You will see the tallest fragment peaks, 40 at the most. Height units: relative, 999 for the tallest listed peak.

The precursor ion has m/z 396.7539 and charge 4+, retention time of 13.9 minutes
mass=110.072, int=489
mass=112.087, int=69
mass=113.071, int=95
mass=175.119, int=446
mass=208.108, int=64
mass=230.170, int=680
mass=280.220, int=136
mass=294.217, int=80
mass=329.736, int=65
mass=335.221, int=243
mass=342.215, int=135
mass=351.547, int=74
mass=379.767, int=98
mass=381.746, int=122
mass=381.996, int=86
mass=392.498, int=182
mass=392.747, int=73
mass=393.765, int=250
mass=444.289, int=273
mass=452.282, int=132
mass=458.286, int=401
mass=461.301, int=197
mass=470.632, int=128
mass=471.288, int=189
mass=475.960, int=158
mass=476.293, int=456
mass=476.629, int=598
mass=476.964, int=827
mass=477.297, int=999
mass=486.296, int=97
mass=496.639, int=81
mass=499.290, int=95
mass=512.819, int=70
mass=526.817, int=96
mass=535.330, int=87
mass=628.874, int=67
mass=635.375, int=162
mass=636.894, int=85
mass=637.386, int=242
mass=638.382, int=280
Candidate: [TMT6plex]-K[TMT6plex]AQEHK[TMT6plex]R, probability 0.99
Calculated mass: 1582.9876 Da; Share of listed intensity explained: 37%; Bond coverage: 6 of 6; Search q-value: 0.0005; Taxon: Rattus norvegicus; Measured neutral mass: 1582.986 Da; Order not shown by the fragments: none
Peak labels: imm. H (110.072), imm. R-17 (112.087), y1 (175.119), tag ion (230.170), b1^2 (294.217), b2^2 (329.736), y3^2 (335.221), b5^3 (351.547), parent-17^4 (392.498), parent-17^4+i (392.747), b3^2 (393.765), b4^2 (458.286), b6^3 (470.632), y6^2 (499.290), b5^2 (526.817)

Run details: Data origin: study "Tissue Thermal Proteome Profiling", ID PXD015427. The sample derives from Rattus norvegicus. Proteins were subjected to digestion with trypsin. The instrument was Q Exactive, and the fragmentation method was HCD.